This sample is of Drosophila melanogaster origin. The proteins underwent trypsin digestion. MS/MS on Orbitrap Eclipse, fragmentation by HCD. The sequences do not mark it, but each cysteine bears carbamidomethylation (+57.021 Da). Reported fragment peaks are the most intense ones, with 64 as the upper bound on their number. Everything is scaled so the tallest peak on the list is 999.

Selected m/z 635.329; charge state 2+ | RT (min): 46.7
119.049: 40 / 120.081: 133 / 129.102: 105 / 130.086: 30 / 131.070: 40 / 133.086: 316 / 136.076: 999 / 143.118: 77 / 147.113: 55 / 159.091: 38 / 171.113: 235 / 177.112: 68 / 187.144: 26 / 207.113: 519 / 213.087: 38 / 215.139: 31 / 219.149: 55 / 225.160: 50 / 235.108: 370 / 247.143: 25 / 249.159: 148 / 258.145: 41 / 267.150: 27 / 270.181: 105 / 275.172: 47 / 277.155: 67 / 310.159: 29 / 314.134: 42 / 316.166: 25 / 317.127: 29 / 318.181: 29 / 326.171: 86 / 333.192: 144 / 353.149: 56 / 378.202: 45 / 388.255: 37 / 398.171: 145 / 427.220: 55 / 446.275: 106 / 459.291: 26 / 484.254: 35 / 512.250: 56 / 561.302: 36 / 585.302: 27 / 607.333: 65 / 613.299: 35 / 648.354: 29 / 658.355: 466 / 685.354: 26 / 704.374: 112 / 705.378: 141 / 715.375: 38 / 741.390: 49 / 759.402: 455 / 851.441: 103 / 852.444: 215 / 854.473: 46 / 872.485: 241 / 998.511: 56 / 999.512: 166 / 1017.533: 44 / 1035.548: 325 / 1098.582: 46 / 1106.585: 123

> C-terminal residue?
Lysine, written K.

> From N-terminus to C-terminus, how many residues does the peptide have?
Length: 10 residues.

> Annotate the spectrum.
136.076 is immonium Y | 207.113 is a(2) | 658.355 is y(5) | 759.402 is y(6) | 235.108 is b(2) | 1035.548 is y(8) | 872.485 is y(7) | 249.159 is int. YL-CO | 398.171 is b(3) | 333.192 is y(2) | 1106.585 is y(9) | 446.275 is y(3) | 129.102 is y(1)-H2O | 326.171 is int. PDL | 277.155 is int. YL | 512.250 is int. PDLW | 427.220 is int. LTPD | 147.113 is y(1) | 741.390 is y(6)-H2O | 854.473 is y(7)-H2O | 378.202 is int. YLT | 1017.533 is y(8)-H2O | 314.134 is int. TPD | 213.087 is int. PD | 159.091 is immonium W | 561.302 is y(4) | 215.139 is int. LT | 130.086 is y(1)-NH3 | 187.144 is int. LT-CO | 316.166 is y(2)-NH3

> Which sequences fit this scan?
YAYLTPDLWK
Reliability: high
Could also be: none found

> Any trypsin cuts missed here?
There are none.

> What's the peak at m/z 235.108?
That peak, m/z 235.108, is b(2): the first 2 residues (YA), charge 1+.